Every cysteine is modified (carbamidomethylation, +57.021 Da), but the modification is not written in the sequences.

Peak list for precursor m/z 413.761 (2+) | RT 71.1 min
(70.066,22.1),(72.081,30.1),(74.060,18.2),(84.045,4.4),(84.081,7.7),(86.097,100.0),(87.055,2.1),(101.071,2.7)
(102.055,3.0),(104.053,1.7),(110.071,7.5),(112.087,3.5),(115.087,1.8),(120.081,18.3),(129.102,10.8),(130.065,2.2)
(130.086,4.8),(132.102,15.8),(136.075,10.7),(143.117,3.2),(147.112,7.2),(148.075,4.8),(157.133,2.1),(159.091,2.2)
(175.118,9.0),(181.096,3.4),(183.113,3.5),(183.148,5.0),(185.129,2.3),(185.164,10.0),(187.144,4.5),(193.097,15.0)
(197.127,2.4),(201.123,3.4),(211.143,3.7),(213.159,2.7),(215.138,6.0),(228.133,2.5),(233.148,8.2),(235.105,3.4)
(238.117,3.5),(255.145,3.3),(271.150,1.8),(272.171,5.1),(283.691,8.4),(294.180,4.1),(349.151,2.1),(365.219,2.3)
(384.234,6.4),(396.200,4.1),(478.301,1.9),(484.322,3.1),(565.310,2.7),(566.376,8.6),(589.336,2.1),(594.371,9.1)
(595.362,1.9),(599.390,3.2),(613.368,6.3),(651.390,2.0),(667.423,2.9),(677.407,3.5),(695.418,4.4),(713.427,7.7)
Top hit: LNRPLTL 0.90
Calculated monoisotopic mass: 825.5072 Da; Bond coverage: 5 of 6; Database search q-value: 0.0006; From protein: Aconitate hydratase, mitochondrial (Aco2, Q99KI0); Residues: 59-65; Organism: Mus musculus; Precursor neutral mass: 825.507 Da; Residues the ladder does not order: P4-L5
Marked peaks:
mz,ion
70.066,immonium P
74.060,immonium T
86.097,immonium L/I
87.055,immonium N
112.087,immonium R-NH3
132.102,y1
215.138,y2-H2O
228.133,b2
233.148,y2
384.234,b3
566.376,a5
594.371,b5
599.390,y5
667.423,a6
677.407,b6-H2O
695.418,b6
713.427,y6

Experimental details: Organism(s): Mus musculus. Conditions of this sample: genotype: wild type. Digestion was done with trypsin. Instrument used: Q Exactive Plus. Fragmentation used: HCD.